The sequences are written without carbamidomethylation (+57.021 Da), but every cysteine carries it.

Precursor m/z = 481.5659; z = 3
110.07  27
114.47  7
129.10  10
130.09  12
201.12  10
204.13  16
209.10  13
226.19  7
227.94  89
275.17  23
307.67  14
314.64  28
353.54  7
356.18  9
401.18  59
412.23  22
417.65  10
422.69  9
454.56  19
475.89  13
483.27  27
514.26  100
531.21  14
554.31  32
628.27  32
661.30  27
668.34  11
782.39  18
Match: REDLM(+15.99)NNAAHAGK (firm)
PTMs: oxidation on M5; Formula: C57H95N21O21S; Explained intensity: 62%; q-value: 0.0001
Assignments: 110.07 Imm-H; 129.10 y1-H2O; 130.09 y1-NH3; 204.13 y2; 209.10 AH internal; 275.17 y3; 401.18 b3; 412.23 y4; 475.89 prec-NH3(3+); 483.27 y5; 514.26 b4; 554.31 y6; 661.30 b5; 668.34 y7; 782.39 y8

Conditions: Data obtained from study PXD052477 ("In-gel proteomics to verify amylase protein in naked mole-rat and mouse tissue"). Species in the dataset: Mus musculus and Heterocephalus glaber. Conditions of this sample: extract: in-gel tryptic digest. The protein sample was treated with trypsin for digestion. The instrument was Orbitrap Exploris 480, and the fragmentation method was HCD.